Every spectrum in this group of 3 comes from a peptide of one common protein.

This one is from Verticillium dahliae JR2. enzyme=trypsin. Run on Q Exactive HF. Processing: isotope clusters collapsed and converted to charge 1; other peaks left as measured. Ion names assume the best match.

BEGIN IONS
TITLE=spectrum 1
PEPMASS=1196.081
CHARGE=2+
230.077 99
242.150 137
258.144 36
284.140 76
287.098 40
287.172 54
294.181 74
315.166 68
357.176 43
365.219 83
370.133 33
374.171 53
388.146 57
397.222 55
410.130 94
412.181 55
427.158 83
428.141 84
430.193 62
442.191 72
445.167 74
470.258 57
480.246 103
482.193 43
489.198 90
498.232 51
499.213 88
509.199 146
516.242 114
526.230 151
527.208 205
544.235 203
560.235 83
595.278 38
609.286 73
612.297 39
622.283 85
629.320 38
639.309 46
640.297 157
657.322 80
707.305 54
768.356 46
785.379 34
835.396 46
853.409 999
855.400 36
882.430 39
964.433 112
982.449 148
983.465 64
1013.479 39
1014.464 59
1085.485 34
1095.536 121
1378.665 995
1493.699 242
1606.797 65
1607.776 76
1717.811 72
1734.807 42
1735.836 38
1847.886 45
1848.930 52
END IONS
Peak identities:
mz,ion
294.181,y2 +FK
365.219,y3 +A
480.246,y4 +D
609.286,y5 +E
853.409,y7 +PF
982.449,y8 +E
1095.536,y9 +L
1378.665,y11 +PW
1493.699,y12 +D
230.077,b2 +ND
287.098,b3 +G
388.146,b4 +T
445.167,b5 +G
544.235,b6 +V
657.322,b7 +I
785.379,b8 +Q
1013.479,b10 +LD
835.396,y7-H2O
964.433,y8-H2O
1717.811,y14-NH3
370.133,b4-H2O
427.158,b5-H2O
428.141,b5-NH3
526.230,b6-H2O
527.208,b6-NH3
639.309,b7-H2O
640.297,b7-NH3
768.356,b8-NH3
516.242,a6
242.150,internal IQ
258.144,internal TGV
284.140,internal PW
315.166,internal GTGV
357.176,internal QLD
374.171,internal EPF
397.222,internal PWL
470.258,internal IQLD
489.198,internal PFED
560.235,internal PFEDA
707.305,internal PFEDAF
First choice: NDGTGVIQLDPWLEPFEDAFK
Confidence: 0.99
Lower-ranked matches: -

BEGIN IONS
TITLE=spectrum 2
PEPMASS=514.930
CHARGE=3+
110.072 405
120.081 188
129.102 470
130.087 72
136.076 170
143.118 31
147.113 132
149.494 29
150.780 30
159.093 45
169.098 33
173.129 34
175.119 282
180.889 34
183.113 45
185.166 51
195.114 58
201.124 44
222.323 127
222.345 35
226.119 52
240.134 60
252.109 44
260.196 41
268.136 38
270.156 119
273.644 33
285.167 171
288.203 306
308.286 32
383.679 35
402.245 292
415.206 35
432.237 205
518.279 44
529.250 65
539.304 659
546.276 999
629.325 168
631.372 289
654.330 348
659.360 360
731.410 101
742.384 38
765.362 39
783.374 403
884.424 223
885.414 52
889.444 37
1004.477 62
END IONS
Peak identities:
mz,ion
175.119,y1 +R
288.203,y2 +L
402.245,y3 +N
539.304,y4 +H
270.156,y4²⁺
654.330,y5 +D
783.374,y6 +E
884.424,y7 +T
285.167,b2 +RQ
432.237,b3 +F
546.276,b4 +N
273.644,b4²⁺
659.360,b5 +L
889.444,b7 +TE
1004.477,b8 +D
765.362,y6-H2O
383.679,y6-NH3²⁺
268.136,b2-NH3
415.206,b3-NH3
529.250,b4-NH3
631.372,a5
252.109,internal HN
110.072,immonium H
120.081,immonium F
First choice: RQFNLTEDHNLR
Confidence: 0.99
Lower-ranked matches: -

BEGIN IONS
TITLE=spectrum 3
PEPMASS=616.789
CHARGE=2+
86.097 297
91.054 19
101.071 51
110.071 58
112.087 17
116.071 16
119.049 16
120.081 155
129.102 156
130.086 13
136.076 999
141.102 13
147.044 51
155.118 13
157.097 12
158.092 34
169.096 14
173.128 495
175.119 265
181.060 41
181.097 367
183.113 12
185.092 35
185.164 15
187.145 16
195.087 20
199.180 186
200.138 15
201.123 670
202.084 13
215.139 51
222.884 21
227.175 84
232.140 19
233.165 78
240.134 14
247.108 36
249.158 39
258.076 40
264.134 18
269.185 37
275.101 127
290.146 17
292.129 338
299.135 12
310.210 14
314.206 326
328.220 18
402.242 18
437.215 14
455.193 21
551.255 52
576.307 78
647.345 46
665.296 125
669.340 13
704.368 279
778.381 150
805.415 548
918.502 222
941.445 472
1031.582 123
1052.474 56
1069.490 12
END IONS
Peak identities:
mz,ion
175.119,y1 +R
290.146,y2 +D
437.215,y3 +F
551.255,y4 +N
665.296,y5 +N
778.381,y6 +L
941.445,y7 +Y
1069.490,y8 +Q
292.129,b2 +YQ
455.193,b3 +Y
158.092,y1-NH3
1052.474,y8-NH3
275.101,b2-NH3
264.134,a2
86.097,immonium L/I
101.071,immonium Q
112.087,immonium R-NH3
120.081,immonium F
136.076,immonium Y
First choice: YQYLNNFDR
Confidence: 0.99
Lower-ranked matches: -

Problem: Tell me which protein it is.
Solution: 1,4-alpha-glucan-branching enzyme (BJF96_g6249, A0A2J8DY59).

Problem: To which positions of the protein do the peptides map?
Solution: NDGTGVIQLDPWLEPFEDAFK (27-47), RQFNLTEDHNLR (568-579), YQYLNNFDR (580-588).

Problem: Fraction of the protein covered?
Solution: 42 of its 708 residues (6%).